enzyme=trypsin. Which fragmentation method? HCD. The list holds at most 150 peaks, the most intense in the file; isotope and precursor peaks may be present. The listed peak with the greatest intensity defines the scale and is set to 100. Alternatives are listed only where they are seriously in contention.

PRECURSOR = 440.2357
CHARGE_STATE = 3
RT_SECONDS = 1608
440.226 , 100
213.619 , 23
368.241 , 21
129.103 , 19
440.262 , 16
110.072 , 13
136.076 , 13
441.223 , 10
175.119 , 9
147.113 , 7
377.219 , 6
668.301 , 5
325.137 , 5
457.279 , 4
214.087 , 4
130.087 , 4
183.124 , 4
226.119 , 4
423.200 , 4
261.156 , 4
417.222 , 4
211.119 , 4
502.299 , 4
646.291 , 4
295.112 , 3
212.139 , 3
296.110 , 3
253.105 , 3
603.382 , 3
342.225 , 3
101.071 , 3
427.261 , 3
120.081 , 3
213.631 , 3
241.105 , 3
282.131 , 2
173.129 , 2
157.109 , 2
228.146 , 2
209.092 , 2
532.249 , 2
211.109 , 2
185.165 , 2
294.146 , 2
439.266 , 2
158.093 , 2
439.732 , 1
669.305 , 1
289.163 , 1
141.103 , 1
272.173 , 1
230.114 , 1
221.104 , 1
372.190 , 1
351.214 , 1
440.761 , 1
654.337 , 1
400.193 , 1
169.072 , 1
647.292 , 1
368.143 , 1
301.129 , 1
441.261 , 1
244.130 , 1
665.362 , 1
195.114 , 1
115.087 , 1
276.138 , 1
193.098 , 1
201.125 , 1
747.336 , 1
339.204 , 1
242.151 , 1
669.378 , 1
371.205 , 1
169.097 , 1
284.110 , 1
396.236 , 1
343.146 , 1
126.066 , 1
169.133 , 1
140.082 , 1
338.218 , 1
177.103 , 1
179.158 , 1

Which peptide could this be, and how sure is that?
KM[Oxidation]LQHYLQNK (prob. 99%)

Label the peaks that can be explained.
mz,ion
101.071,imm(Q)
110.072,imm(H)
129.103,y1-H2O
130.087,y1-NH3
136.076,imm(Y)
147.113,y1
195.114,b3++
212.139,b2-CH4SO
244.130,y2-NH3
261.156,y2
276.138,b2
371.205,y3-H2O
502.299,y4
654.337,b5
665.362,y5

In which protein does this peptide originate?
Nucleoporin NUP188 (NUP188, Q5SRE5, Homo sapiens), residues 1496 to 1505.

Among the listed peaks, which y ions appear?
y1, y2, y4 and y5.

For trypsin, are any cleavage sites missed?
Missed cleavage count: 1; located after K1.